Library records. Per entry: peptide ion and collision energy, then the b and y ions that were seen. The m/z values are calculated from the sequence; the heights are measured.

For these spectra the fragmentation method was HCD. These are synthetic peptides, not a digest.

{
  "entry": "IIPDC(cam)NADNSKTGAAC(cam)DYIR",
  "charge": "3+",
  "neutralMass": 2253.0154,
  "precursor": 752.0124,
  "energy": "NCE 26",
  "moz": [227.175,451.266,678.322,726.324,735.836,771.354,797.361,828.376,908.391,925.420,965.905,1014.431,1026.467],
  "rel_int": [18,4,4,4,2,2,4,4,7,7,7,100,7],
  "annotation": ["b2","y3","y12++","y5","y13++","y14++","y6","y15++","y16++","y8","y17++","y18++","y9"]
}

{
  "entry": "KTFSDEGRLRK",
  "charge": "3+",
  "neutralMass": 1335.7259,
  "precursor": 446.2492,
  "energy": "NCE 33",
  "moz": [147.113,230.150,315.214,379.735,416.298,437.249,480.765,554.299,579.277,595.817,604.823],
  "rel_int": [3,1,12,27,1,1,14,50,2,13,100],
  "annotation": ["y1","b2","y5++","y6++","y3","y7++","y8++","y9++","b5","b10++","y10++"]
}

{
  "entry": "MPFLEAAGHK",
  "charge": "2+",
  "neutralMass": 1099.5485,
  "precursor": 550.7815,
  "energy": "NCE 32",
  "moz": [147.113,229.101,284.172,341.193,363.201,376.169,412.230,436.735,483.267,485.261,489.253,612.310,618.296,689.333,725.394,817.391,872.462,954.450,969.515],
  "rel_int": [7,9,8,8,1,24,9,8,20,100,4,35,2,1,46,1,49,2,33],
  "annotation": ["y1","b2","y2","y3","y7++","b3","y4","y8++","y5","y9++","b4","y6","b5","b6","y7","b8","y8","b9","y9"]
}

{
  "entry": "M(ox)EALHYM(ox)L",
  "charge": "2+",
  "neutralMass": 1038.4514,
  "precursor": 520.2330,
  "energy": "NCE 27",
  "moz": [132.102,277.085,279.137,299.636,348.122,381.168,382.194,442.201,446.715,454.686,461.206,579.260,598.265,692.344,761.329,763.381,892.423,908.364],
  "rel_int": [23,47,32,6,36,30,2,38,6,55,11,36,23,45,21,100,30,15],
  "annotation": ["y1","b2","y2","b5++","b3","b6++","y6++","y3","y7++","b7++","b4","y4","b5","y5","b6","y6","y7","b7"]
}

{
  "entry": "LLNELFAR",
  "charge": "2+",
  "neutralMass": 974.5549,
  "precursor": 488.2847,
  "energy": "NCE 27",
  "moz": [175.119,227.175,246.156,341.218,375.201,393.224,431.743,470.261,506.309,635.351,749.394,862.478],
  "rel_int": [3,23,4,4,2,15,3,3,18,15,100,13],
  "annotation": ["y1","b2","y2","b3","y6++","y3","y7++","b4","y4","y5","y6","y7"]
}

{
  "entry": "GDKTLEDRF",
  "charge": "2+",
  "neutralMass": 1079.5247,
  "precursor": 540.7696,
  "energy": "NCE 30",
  "moz": [166.086,173.056,301.151,322.187,402.198,437.214,454.745,458.230,512.259,515.282,566.257,644.325,679.341,759.352,780.389,908.484],
  "rel_int": [5,3,9,13,18,20,49,10,10,7,33,2,63,2,100,5],
  "annotation": ["y1","b2","b3","y2","b4","y3","y7++","b8++","y8++","b5","y4","b6","y5","b7","y6","y7"]
}

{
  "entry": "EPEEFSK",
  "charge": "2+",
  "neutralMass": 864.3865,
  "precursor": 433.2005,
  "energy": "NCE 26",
  "moz": [147.113,227.103,234.145,368.679,381.213,510.256,639.298,736.351],
  "rel_int": [36,1,100,30,91,59,68,4],
  "annotation": ["y1","b2","y2","y6++","y3","y4","y5","y6"]
}

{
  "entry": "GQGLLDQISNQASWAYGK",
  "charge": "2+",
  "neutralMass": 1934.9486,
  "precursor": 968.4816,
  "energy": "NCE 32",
  "moz": [147.113,186.087,204.134,243.109,356.193,367.198,438.235,469.277,584.304,624.314,711.346,712.362,782.383,825.446,910.442,1024.485,1026.521,1111.517,1154.580,1224.601,1225.617,1352.659,1467.686,1580.770],
  "rel_int": [24,44,65,100,34,69,67,9,9,37,40,47,30,6,11,19,8,62,14,21,39,12,12,6],
  "annotation": ["y1","b2","y2","b3","b4","y3","y4","b5","b6","y5","y6","b7","y7","b8","y8","y9","b10","y10","b11","y11","b12","y12","y13","y14"]
}

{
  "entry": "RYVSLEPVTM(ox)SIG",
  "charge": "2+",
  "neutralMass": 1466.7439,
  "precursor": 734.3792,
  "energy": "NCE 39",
  "moz": [189.123,276.155,320.172,374.703,419.240,423.229,506.272,523.287,619.356,748.399,845.452,944.520,1045.568,1192.603],
  "rel_int": [5,1,3,4,5,3,7,3,16,100,6,27,8,1],
  "annotation": ["y2","y3","b2","b6++","b3","b7++","b4","b9++","b5","b6","b7","b8","b9","b10"]
}

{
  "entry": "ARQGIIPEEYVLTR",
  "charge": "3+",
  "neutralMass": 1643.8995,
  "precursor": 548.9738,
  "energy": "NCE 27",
  "moz": [175.119,263.658,276.167,320.200,326.195,368.727,389.251,413.226,433.248,488.319,497.769,503.764,526.310,560.306,579.301,639.394,651.382,780.425,865.489,909.468,994.532,1006.520,1157.595],
  "rel_int": [2,3,6,3,2,3,15,3,1,15,3,100,46,3,2,68,16,15,3,8,4,26,1],
  "annotation": ["y1","b5++","y2","b6++","y5++","b7++","y3","b4","b8++","y4","b9++","y8++","b5","y9++","b10++","b6","y5","y6","b8","y7","b9","y8","b10"]
}

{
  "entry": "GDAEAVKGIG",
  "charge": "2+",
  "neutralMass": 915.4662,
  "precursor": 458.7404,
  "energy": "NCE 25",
  "moz": [173.056,189.123,244.093,246.145,364.682,372.716,373.135,374.240,421.224,430.230,444.173,473.308,543.241,544.345,671.336,673.388,728.357,744.425,841.441],
  "rel_int": [20,3,30,2,2,16,12,31,4,2,9,39,8,100,5,44,31,24,7],
  "annotation": ["b2","y2","b3","y3","b8++","y8++","b4","y4","b9++","y9++","b5","y5","b6","y6","b7","y7","b8","y8","b9"]
}

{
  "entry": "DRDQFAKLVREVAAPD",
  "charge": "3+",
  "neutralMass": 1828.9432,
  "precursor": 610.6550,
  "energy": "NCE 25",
  "moz": [134.045,231.098,302.135,387.162,487.756,729.397,733.326,764.915,800.434,856.452,969.536],
  "rel_int": [1,51,5,1,1,3,2,11,100,2,1],
  "annotation": ["y1","y2","y3","b3","b8++","b12++","b6","b13++","b14++","y8","y9"]
}

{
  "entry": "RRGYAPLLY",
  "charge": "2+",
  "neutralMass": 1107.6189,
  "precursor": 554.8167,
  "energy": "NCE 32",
  "moz": [182.081,295.165,302.669,313.210,351.196,370.231,407.738,464.280,505.302,576.339,604.331,814.468,927.552],
  "rel_int": [35,27,10,3,32,3,100,92,10,6,15,36,7],
  "annotation": ["y1","y2","b5++","b2","b6++","b3","b7++","b8++","y4","y5","b5","b7","b8"]
}

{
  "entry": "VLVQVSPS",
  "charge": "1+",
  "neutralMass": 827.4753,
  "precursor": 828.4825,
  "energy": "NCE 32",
  "moz": [203.103,213.160,290.135,312.228,440.287,517.262,539.355,626.387],
  "rel_int": [38,100,29,59,96,11,32,12],
  "annotation": ["y2","b2","y3","b3","b4","y5","b5","b6"]
}